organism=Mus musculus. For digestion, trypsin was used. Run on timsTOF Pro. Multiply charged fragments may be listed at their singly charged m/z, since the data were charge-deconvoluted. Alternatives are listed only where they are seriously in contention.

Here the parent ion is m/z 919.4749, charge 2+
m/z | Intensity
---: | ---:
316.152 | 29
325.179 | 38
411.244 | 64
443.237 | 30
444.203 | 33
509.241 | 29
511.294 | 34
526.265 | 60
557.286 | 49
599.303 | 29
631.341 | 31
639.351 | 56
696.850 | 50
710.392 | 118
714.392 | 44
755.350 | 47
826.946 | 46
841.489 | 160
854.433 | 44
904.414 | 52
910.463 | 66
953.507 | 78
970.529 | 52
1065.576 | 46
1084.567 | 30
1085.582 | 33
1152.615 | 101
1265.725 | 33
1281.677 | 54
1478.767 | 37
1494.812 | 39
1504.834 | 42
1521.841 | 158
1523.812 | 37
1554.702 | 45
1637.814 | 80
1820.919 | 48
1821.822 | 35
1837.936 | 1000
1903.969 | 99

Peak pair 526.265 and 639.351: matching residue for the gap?
Here the gap is 113.086, a match for leucine or isoleucine (L/I) with its residue mass of 113.084.

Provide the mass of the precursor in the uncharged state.
The m/z less the proton mass (1.00728), all multiplied by 2, is 1836.935 Da.

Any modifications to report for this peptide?
Modifications to report: none.

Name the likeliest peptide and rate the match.
LSDLQESINQALDHVR
Confidence: secure

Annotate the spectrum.
b3 (316.152), y3 (411.244), y4-NH3 (509.241), y4 (526.265), b5 (557.286), y5 (639.351), y12-NH3(2+) (696.850), y6 (710.392), b7-H2O (755.350), y15-NH3(2+) (854.433), precursor-H2O(2+) (910.463), y9 (1065.576), y10 (1152.615), y11 (1281.677), y14 (1637.814), precursor (1837.936)